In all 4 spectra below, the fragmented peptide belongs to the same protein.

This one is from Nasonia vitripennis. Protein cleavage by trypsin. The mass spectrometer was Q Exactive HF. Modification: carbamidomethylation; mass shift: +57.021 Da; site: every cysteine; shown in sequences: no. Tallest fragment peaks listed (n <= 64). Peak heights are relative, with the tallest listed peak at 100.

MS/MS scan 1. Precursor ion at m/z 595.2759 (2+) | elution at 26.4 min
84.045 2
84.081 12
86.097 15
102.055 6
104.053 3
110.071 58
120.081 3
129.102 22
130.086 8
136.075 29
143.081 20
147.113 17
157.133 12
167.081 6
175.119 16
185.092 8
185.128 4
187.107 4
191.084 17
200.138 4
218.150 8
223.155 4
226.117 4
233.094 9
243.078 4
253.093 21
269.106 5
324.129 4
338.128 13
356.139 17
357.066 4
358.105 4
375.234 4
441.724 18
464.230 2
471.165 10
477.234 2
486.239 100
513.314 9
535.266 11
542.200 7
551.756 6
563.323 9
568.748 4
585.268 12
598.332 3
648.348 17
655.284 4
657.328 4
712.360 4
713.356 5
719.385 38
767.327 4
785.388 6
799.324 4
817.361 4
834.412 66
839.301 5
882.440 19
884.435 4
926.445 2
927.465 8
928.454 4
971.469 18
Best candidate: SMHDALCTVR
Certainty: very strong, 99%
Peak labels:
  175.12 y1
  375.23 y3
  535.27 y4
  648.35 y5
  719.39 y6
  834.41 y7
  971.47 y8
  486.24 y8^2+
  551.76 y9^2+
  356.14 b3
  471.17 b4
  542.20 b5
  655.28 b6
  477.23 y8-18^2+
  338.13 b3-18
  191.08 a2
  157.13 internal AL-28
  185.13 internal AL
  253.09 internal HD
  269.11 internal MH
  324.13 internal HDA
  86.10 immonium L/I
  104.05 immonium M
  110.07 immonium H

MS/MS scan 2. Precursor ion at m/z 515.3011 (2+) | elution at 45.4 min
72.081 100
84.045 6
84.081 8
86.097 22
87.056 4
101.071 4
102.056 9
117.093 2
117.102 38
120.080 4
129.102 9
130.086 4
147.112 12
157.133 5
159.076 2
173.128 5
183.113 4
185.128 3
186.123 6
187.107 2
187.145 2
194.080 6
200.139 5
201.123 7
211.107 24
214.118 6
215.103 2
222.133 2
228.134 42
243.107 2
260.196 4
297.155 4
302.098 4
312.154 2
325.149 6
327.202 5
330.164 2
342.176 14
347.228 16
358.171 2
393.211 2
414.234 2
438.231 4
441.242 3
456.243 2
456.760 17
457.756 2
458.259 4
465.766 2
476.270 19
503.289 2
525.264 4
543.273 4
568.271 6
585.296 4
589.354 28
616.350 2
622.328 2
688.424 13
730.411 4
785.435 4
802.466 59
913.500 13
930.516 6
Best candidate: VQNVIESLK
Certainty: very strong, 99%
Peak labels:
  147.11 y1
  260.20 y2
  347.23 y3
  476.27 y4
  589.35 y5
  688.42 y6
  802.47 y7
  930.52 y8
  465.77 y8^2+
  228.13 b2
  342.18 b3
  441.24 b4
  129.10 y1-18
  130.09 y1-17
  458.26 y4-18
  785.44 y7-17
  913.50 y8-17
  456.76 y8-18^2+
  211.11 b2-17
  325.15 b3-17
  200.14 a2
  173.13 internal SL-28
  183.11 internal SL-18
  186.12 internal NV-28
  201.12 internal SL
  214.12 internal NV
  243.11 internal QN
  312.15 internal IES-18
  327.20 internal NVI
  330.16 internal IES
  456.24 internal NVIE
  72.08 immonium V
  84.05 immonium E-18
  84.08 immonium K-17
  86.10 immonium L/I
  87.06 immonium N
  101.07 immonium Q
  102.06 immonium E

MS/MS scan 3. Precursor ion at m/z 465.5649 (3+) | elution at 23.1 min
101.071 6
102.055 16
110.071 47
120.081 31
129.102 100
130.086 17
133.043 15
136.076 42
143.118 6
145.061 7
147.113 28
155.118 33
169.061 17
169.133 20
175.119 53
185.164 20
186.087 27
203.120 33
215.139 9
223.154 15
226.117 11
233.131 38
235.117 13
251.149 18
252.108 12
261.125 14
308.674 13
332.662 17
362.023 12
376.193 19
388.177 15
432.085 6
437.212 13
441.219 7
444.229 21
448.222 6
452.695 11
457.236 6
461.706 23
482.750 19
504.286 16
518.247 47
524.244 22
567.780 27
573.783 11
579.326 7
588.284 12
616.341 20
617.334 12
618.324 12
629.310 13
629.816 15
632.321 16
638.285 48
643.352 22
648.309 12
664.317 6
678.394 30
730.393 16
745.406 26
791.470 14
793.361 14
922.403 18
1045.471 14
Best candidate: M(+15.99)LVIEECKNSR
Certainty: very strong, 99%
Peak labels:
  175.12 y1
  376.19 y3
  504.29 y4
  664.32 y5
  332.66 y5^2+
  793.36 y6
  922.40 y7
  461.71 y7^2+
  518.25 y8^2+
  567.78 y9^2+
  261.13 b2
  388.18 y6-18^2+
  452.70 y7-18^2+
  233.13 a2
  444.23 precursor-64^3+
  102.06 immonium E
  133.04 immonium C(cam)

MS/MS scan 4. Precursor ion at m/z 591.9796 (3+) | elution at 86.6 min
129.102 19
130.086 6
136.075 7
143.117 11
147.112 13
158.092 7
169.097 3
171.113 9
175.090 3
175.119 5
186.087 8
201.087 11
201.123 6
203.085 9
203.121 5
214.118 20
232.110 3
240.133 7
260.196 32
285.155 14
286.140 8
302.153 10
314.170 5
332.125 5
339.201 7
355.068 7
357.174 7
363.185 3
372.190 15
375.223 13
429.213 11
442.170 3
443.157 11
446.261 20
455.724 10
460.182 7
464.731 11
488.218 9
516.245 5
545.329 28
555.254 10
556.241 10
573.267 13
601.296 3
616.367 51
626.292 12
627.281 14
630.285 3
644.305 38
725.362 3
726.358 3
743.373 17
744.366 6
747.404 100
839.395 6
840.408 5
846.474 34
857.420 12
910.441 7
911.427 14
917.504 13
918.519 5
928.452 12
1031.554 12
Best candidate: QMAEIAVNAVMAVADLK
Certainty: very strong, 99%
Peak labels:
  147.11 y1
  260.20 y2
  375.22 y3
  446.26 y4
  545.33 y5
  616.37 y6
  747.40 y7
  846.47 y8
  917.50 y9
  1031.55 y10
  460.18 b4
  573.27 b5
  644.31 b6
  743.37 b7
  857.42 b8
  928.45 b9
  129.10 y1-18
  130.09 y1-17
  442.17 b4-18
  443.16 b4-17
  555.25 b5-18
  556.24 b5-17
  626.29 b6-18
  627.28 b6-17
  725.36 b7-18
  910.44 b9-18
  911.43 b9-17
  232.11 a2
  143.12 internal AV-28
  158.09 internal NA-28
  171.11 internal AV
  175.09 internal MA-28
  186.09 internal NA
  201.09 internal AE
  203.09 internal MA
  214.12 internal VN
  285.16 internal AVN
  286.14 internal VAD
  302.15 internal AVM
  314.17 internal AEI
  332.13 internal MAE
  357.17 internal AVAD

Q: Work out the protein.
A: T-complex protein 1 subunit epsilon (100115898, A0A7M7G6V9).

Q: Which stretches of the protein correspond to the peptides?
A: QMAEIAVNAVMAVADLK (185-201), MLVIEECKNSR (372-382), SMHDALCTVR (402-411), VQNVIESLK (504-512).

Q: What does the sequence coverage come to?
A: 47 of the 542 residues, or 9%.